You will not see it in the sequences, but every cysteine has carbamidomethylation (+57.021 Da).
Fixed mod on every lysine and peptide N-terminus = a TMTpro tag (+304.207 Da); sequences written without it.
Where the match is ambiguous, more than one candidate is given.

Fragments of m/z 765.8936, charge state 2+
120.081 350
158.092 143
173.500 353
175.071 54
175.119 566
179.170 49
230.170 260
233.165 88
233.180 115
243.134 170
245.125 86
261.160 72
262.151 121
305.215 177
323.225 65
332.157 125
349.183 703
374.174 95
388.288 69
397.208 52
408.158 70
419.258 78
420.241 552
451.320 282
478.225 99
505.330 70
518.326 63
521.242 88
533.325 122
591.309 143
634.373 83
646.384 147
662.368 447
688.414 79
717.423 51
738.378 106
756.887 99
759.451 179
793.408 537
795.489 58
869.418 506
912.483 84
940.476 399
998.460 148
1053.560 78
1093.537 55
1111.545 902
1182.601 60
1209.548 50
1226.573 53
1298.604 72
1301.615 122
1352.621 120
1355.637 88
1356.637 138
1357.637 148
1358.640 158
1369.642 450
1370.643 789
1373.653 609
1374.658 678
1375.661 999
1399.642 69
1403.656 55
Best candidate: DIEMFLESSR
Certainty: near certain
Modifications: only the fixed ones; Molecular formula: C60[13C]7H108N14[15N]2O22S; Monoisotopic mass: 1529.7720 Da; Protein match: Striatin-interacting protein 1 (Strip1, G3V8E2); Position in protein: 487-496
Ions assigned:
1111.545 y9
349.183 y3
175.119 y1
420.241 b1
793.408 b4
869.418 y7
662.368 b3
940.476 b5
120.081 immonium F
305.215 intact tag
243.134 internal-IE
998.460 y8
591.309 y5
158.092 y1-NH3
332.157 y3-NH3
533.325 b2
262.151 y2
738.378 y6
478.225 y4
756.887 p-H2O²⁺
374.174 internal-IEM
233.165 internal-FL-CO
521.242 internal-IEMF
245.125 y2-NH3
912.483 a5
634.373 a3
1053.560 b6
261.160 internal-FL
408.158 internal-EMF
505.330 a2
1182.601 b7
1093.537 y9-H2O
175.071 internal-SS

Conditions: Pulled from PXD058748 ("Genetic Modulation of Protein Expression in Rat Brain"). Species of origin: Rattus norvegicus. Conditions of this sample: material: whole brain. Cleaved with trypsin. For these measurements the instrument was Orbitrap Fusion and fragmentation was done by HCD.